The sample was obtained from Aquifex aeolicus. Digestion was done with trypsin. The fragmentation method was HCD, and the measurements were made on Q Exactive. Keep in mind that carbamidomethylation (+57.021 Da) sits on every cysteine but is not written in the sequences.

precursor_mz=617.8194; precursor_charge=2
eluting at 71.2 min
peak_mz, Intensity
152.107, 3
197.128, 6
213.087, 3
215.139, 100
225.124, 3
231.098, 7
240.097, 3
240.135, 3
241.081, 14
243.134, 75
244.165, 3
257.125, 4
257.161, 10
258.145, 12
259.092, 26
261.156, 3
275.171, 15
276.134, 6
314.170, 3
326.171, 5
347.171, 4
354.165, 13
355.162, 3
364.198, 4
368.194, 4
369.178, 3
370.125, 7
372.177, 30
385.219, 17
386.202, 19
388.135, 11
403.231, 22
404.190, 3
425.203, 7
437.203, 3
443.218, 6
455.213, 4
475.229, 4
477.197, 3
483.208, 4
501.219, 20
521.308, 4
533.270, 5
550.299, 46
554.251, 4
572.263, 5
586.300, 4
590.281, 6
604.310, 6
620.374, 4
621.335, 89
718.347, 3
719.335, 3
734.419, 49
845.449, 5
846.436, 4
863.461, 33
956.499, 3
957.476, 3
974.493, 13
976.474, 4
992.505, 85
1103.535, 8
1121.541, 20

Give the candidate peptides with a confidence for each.
- LEEEIAFQQK, high

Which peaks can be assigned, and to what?
275.17 y2 | 403.23 y3 | 550.30 y4 | 621.34 y5 | 734.42 y6 | 863.46 y7 | 992.51 y8 | 1121.54 y9 | 243.13 b2 | 372.18 b3 | 501.22 b4 | 257.16 y2-H2O | 258.15 y2-NH3 | 385.22 y3-H2O | 386.20 y3-NH3 | 533.27 y4-NH3 | 604.31 y5-NH3 | 845.45 y7-H2O | 846.44 y7-NH3 | 974.49 y8-H2O | 1103.54 y9-H2O | 225.12 b2-H2O | 354.17 b3-H2O | 483.21 b4-H2O | 215.14 a2 | 231.10 int(EE-CO) | 241.08 int(EE-H2O) | 257.13 int(QQ) | 259.09 int(EE) | 276.13 int(FQ) | 314.17 int(EIA) | 347.17 int(AFQ) | 370.13 int(EEE-H2O) | 388.14 int(EEE) | 404.19 int(FQQ) | 475.23 int(AFQQ)

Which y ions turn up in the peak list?
y2, y3, y4, y5, y6, y7, y8 and y9.

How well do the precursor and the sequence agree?
That is an error of +0.1 ppm, since the calculated m/z is 617.8193.